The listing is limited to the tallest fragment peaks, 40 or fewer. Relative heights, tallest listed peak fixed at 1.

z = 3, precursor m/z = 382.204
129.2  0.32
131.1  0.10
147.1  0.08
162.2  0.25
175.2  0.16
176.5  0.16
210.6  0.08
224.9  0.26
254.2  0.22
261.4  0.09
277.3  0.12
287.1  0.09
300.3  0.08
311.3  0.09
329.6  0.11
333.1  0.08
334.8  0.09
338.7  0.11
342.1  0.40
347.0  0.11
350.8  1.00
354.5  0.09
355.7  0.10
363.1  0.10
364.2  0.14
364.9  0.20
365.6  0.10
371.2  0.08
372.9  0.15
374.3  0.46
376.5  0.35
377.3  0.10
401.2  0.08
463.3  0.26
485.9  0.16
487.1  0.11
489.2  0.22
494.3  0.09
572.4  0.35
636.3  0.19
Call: RPPPPHSSNR, 0.99
Modifications: none; Molecular formula: C48H77N19O14; Calculated mass: 1143.5897 Da; Share of listed intensity explained: 24%; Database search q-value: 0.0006; Protein: Phosphatidylinositol 4,5-bisphosphate 5-phosphatase A (Inpp5j, P59644); Location: 97-106; Taxon: Mus musculus; Precursor neutral mass: 1143.590 Da; Order not shown by the fragments: R1-P2, P5-H6, S7-N9
Identified fragments: 129.2 = a1+, 175.2 = y1+, 224.9 = b4++, 254.2 = b2+, 342.1 = b6++, 463.3 = y4+, 485.9 = b9++ or y9-H2O++

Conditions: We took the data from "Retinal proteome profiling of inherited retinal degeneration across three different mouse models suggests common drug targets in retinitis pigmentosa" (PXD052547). Sample from Mus musculus. Proteolysis: trypsin. The spectra come from Orbitrap Fusion Lumos, and fragmentation was by HCD. Low-resolution MS/MS; allow 0.5 m/z on fragment masses.